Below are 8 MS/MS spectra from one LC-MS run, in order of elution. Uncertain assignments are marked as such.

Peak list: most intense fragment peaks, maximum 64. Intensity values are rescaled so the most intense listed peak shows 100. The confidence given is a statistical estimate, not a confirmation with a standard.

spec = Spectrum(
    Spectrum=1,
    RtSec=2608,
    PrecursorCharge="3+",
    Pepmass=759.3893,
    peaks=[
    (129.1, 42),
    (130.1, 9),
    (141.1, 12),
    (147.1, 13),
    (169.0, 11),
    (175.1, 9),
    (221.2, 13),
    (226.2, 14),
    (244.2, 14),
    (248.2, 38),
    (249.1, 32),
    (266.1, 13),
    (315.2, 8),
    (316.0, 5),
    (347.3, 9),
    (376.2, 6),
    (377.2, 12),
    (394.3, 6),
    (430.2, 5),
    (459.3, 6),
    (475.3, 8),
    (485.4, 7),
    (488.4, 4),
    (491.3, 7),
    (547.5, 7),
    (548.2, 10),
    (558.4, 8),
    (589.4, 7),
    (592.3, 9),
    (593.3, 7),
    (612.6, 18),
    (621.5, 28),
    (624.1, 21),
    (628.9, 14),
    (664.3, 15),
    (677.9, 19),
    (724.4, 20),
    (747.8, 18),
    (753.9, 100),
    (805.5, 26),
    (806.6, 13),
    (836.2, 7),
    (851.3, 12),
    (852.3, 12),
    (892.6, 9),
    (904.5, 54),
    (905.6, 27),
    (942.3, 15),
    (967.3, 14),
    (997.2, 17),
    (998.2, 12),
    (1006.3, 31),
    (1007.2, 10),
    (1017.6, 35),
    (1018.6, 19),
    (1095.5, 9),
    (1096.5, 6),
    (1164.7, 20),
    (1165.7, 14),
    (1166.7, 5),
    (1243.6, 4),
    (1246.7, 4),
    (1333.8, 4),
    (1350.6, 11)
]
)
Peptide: QHQNTMEDKFIVCLNKVTK
Chance of being right: 90%
Observed mass: 2275.146 Da
Matched peaks: {"904.5": "y_8", "129.1": "y_1-H2O", "248.2": "y_2", "1017.6": "y_9", "1006.3": "y_17^2+", "621.5": "b_10-H2O^2+", "905.6": "y_8 M+1", "805.5": "y_7", "1164.7": "y_10", "677.9": "b_11-H2O^2+", "1018.6": "y_9 M+1", "997.2": "y_17-H2O^2+", "942.3": "y_16^2+", "967.3": "b_8-NH3", "1165.7": "y_10 M+1", "806.6": "y_7 M+1", "147.1": "y_1", "266.1": "b_2", "852.3": "b_7-NH3", "377.2": "b_3-NH3", "851.3": "b_7-H2O", "548.2": "b_9-NH3^2+ or b_9-H2O^2+", "347.3": "y_3", "592.3": "b_5-NH3", "892.6": "b_15-H2O^2+", "475.3": "y_4", "589.4": "y_5", "376.2": "b_3-H2O", "394.3": "b_3"}

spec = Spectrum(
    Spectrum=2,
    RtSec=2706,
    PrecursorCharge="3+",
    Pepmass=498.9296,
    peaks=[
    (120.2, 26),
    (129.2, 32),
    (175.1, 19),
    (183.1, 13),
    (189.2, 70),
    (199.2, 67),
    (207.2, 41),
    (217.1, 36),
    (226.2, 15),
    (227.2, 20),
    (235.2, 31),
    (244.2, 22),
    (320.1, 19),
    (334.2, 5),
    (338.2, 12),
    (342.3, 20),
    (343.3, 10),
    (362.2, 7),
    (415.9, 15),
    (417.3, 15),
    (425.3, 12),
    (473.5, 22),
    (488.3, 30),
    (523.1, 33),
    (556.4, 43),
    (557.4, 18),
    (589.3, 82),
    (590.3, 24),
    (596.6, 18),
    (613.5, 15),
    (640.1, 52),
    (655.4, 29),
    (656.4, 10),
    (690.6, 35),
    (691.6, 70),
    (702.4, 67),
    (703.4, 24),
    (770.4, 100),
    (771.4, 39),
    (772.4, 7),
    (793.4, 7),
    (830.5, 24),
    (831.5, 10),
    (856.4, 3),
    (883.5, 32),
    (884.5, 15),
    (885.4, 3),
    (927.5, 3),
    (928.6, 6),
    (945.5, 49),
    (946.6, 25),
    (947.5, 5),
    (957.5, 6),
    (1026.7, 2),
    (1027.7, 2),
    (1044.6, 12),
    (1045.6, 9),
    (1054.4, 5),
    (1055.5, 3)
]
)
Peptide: LCSFVDKLTAQNR
Chance of being right: 90%
Observed mass: 1493.767 Da
Matched peaks: {"589.3": "y_5", "691.6": "y_12^2+", "189.2": "a_2", "702.4": "y_6", "640.1": "y_11^2+", "945.5": "y_8", "217.1": "b_2", "523.1": "y_9^2+", "488.3": "y_4", "120.2": "imm(F)", "946.6": "y_8 M+1", "703.4": "y_6 M+1", "590.3": "y_5 M+1", "830.5": "y_7", "473.5": "y_8^2+", "175.1": "y_1", "596.6": "y_10^2+", "417.3": "y_3", "415.9": "y_7^2+", "226.2": "b_4^2+", "1044.6": "y_9", "831.5": "y_7 M+1", "1045.6": "y_9 M+1", "793.4": "b_7", "928.6": "y_8-NH3", "927.5": "y_8-H2O", "1026.7": "y_9-H2O"}

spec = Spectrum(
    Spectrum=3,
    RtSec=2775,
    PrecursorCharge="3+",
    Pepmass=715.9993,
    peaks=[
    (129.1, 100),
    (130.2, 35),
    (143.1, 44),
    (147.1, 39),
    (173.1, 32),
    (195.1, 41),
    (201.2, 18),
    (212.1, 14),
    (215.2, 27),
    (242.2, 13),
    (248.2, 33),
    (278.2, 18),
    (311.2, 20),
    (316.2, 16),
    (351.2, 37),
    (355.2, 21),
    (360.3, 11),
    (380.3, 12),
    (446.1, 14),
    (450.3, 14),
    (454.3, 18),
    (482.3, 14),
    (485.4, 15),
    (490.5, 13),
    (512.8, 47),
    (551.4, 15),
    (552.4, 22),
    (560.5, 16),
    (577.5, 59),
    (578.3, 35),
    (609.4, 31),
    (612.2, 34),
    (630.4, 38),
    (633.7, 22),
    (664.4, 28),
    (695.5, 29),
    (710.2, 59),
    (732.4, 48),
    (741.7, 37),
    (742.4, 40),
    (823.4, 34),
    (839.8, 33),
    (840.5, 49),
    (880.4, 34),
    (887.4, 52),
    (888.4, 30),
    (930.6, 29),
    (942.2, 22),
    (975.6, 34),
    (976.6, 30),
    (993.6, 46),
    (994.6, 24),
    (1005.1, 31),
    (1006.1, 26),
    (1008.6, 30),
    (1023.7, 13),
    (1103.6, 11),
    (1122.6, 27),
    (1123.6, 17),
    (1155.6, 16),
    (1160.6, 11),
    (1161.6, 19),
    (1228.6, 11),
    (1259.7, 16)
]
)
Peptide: HGTNSDFQHELTDITVCTK
Chance of being right: 90%
Observed mass: 2144.976 Da
Matched peaks: {"129.1": "y_1-H2O", "710.2": "p-H2O^3+", "577.5": "b_10^2+", "887.4": "b_8", "512.8": "b_9^2+", "993.6": "y_9", "195.1": "b_2", "147.1": "y_1", "630.4": "y_11^2+", "741.7": "b_13^2+", "351.2": "y_3", "612.2": "b_6", "880.4": "y_8", "248.2": "y_2", "1005.1": "y_18^2+", "888.4": "b_8 M+1", "664.4": "y_6", "1122.6": "y_10", "994.6": "y_9 M+1", "633.7": "b_11^2+ or b_17^3+", "278.2": "b_3-H2O", "1123.6": "y_10 M+1", "1259.7": "y_11", "551.4": "y_5", "450.3": "y_4", "380.3": "b_7^2+"}

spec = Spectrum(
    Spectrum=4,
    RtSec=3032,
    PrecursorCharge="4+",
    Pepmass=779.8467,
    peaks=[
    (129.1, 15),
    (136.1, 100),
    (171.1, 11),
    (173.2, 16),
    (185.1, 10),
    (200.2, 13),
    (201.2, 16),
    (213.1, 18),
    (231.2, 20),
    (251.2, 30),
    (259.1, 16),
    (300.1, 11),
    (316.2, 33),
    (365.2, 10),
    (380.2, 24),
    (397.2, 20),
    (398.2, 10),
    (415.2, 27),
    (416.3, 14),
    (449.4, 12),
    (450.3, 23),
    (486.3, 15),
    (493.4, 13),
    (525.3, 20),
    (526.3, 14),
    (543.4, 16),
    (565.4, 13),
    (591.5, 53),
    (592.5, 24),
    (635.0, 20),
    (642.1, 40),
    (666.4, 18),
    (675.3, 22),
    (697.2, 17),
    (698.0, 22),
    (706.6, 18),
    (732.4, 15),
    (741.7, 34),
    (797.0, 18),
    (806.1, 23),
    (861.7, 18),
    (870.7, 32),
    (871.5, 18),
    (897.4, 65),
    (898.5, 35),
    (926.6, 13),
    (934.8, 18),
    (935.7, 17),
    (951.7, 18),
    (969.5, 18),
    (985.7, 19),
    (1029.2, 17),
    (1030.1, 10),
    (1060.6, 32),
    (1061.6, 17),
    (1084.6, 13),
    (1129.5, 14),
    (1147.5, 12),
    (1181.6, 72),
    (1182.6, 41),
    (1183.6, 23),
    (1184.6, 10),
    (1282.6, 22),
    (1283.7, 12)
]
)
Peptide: IHELSSDDYSTEEEAQTPDCSITDFRK
Chance of being right: 90%
Observed mass: 3115.358 Da
Matched peaks: {"136.1": "imm(Y)", "1181.6": "y_10", "897.4": "b_8", "591.5": "y_10^2+", "1182.6": "y_10 M+1", "642.1": "y_11^2+", "898.5": "b_8 M+1", "741.7": "y_13^2+", "1060.6": "b_9", "870.7": "y_15^2+", "251.2": "b_2", "380.2": "b_3", "450.3": "y_3", "806.1": "y_14^2+", "1282.6": "y_11", "985.7": "y_17^2+", "934.8": "y_16^2+", "797.0": "y_14-H2O^2+", "666.4": "y_5", "969.5": "y_8", "1029.2": "y_18^2+", "1061.6": "b_9 M+1", "129.1": "y_1-H2O", "1129.5": "b_10-H2O", "565.4": "y_4", "493.4": "b_4", "1084.6": "y_9", "1283.7": "y_11 M+1", "1147.5": "b_10", "449.4": "b_8^2+"}

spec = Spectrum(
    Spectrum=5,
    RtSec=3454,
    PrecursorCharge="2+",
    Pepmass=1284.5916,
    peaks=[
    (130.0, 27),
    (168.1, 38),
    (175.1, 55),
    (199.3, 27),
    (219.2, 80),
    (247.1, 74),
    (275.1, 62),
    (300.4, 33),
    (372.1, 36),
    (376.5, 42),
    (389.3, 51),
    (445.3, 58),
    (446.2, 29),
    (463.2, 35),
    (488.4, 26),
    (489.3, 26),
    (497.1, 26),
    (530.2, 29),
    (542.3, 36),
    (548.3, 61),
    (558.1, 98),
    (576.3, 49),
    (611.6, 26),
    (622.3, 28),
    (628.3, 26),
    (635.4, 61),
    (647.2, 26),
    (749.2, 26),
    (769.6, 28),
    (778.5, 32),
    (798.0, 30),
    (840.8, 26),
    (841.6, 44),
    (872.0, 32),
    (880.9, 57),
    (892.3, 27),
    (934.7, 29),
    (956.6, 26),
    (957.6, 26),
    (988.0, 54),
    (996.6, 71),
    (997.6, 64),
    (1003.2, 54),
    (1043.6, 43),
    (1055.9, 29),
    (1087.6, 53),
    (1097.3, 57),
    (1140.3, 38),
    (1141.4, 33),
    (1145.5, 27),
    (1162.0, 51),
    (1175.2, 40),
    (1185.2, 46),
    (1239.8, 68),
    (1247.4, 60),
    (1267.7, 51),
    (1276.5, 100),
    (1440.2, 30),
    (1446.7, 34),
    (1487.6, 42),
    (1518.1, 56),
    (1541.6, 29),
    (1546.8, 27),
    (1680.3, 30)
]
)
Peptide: FVESILSNNTTDDHCQEFVNQK
Chance of being right: 90%
Observed mass: 2567.169 Da
Matched peaks: {"219.2": "a_2", "247.1": "b_2", "275.1": "y_2", "635.4": "y_5", "548.3": "a_5", "445.3": "b_4-H2O", "1097.3": "y_19^2+", "389.3": "y_3", "576.3": "b_5", "463.2": "b_4", "130.0": "y_1-NH3", "892.3": "y_7", "488.4": "y_4"}

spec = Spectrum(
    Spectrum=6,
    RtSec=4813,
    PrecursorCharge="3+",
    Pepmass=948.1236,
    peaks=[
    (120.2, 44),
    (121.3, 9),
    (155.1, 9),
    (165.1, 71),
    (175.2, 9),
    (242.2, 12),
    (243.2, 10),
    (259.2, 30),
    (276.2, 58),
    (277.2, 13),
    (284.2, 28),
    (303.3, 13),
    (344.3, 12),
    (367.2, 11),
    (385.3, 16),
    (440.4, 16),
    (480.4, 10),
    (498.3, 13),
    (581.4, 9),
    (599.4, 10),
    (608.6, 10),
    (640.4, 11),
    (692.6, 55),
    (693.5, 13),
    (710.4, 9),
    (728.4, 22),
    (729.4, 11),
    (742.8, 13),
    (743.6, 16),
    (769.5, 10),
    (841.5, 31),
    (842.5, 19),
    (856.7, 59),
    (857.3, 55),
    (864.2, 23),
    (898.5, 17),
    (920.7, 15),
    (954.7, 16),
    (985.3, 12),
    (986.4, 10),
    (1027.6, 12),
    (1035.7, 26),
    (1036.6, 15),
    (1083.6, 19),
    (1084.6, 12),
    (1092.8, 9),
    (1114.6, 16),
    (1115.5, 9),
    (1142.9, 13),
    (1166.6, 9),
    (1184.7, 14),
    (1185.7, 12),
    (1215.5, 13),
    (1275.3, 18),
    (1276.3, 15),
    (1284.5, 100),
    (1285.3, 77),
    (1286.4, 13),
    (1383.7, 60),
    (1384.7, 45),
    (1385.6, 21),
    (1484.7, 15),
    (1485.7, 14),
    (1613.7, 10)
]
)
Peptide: LPPM[+15.9949]GKAFQELAGKELCAM[+15.9949]SEEQFR
Chance of being right: 25%
Also possible: none of these (75%)
Observed mass: 2841.349 Da
Matched peaks: {"120.2": "imm(F)", "841.5": "b_23^3+ or b_8-NH3", "864.2": "b_16^2+", "1484.7": "b_14", "1485.7": "b_14 M+1", "742.8": "b_14^2+", "640.4": "b_6", "1613.7": "b_15", "175.2": "y_1"}

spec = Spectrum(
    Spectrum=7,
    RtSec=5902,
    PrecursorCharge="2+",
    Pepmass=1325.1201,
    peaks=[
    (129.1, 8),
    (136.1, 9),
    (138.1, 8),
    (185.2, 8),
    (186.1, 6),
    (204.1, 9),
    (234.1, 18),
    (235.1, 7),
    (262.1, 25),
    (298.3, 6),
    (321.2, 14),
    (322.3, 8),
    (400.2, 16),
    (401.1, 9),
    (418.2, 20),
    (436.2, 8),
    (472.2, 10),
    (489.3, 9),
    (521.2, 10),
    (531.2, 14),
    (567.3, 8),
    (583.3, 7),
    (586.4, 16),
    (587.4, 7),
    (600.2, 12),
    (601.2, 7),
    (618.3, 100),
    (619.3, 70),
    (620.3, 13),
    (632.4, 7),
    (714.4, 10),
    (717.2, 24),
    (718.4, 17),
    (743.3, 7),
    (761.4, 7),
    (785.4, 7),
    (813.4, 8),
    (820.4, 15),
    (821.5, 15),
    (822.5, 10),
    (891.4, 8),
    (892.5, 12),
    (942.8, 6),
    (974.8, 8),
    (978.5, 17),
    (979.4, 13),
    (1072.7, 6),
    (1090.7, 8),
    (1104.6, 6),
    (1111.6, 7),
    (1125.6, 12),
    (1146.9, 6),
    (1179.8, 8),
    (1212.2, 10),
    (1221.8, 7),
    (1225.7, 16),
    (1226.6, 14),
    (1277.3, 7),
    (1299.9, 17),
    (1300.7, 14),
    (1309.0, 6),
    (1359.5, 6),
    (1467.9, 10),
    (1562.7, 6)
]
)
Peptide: NFSSISAALEDSQSSFSACVPSLSSK
Chance of being right: 90%
Observed mass: 2648.226 Da
Matched peaks: {"618.3": "y_6", "262.1": "b_2", "418.2": "b_4-H2O", "234.1": "y_2 or a_2", "978.5": "y_10", "820.4": "y_8", "321.2": "y_3", "531.2": "b_5-H2O", "979.4": "y_10 M+1", "1125.6": "y_11", "714.4": "y_14^2+", "521.2": "y_5 or a_5", "891.4": "y_9 or b_9", "436.2": "b_4", "129.1": "y_1-H2O", "761.4": "b_8-NH3"}

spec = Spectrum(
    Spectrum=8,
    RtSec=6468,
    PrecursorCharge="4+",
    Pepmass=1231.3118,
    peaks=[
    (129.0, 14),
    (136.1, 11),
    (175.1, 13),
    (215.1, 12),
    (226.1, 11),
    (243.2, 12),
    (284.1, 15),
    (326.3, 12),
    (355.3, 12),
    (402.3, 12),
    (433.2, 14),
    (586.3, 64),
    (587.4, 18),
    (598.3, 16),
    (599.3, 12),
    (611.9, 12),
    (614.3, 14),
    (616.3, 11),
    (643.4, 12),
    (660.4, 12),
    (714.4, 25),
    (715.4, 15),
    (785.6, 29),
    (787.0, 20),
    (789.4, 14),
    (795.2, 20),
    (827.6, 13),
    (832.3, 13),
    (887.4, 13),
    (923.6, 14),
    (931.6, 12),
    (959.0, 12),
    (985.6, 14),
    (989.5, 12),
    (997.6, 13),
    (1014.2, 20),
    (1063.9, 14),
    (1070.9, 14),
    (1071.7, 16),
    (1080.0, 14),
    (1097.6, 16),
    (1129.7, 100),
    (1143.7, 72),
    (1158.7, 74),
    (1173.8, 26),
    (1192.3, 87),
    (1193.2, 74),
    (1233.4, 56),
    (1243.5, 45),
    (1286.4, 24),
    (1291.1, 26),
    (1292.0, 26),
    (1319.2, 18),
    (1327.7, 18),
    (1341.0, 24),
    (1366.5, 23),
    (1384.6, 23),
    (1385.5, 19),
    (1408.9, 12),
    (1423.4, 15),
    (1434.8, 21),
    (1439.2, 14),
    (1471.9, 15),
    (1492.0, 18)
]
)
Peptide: no confident match
Observed mass: 4921.218 Da

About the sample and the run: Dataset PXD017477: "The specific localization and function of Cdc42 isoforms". Source species: Homo sapiens. GFP-Trap pull-down from transfected HEK cell lysates, on-bead trypsin/LysC digestion, C18 StageTip desalting; nanoLC C18 50 cm, 100 min gradient, Orbitrap Fusion with HCD and ion-trap MS/MS; Sequest HT/Proteome Discoverer search results (.msf). Recorded for this sample: strain: HEK; material: cell lysate; extract: GFP-Trap immunoprecipitation, on-bead trypsin/LysC digest; time: 2 days after transfection. Digestion was done with trypsin. Measured on Orbitrap Fusion (HCD). MS2 resolution: low (0.5 m/z tolerance).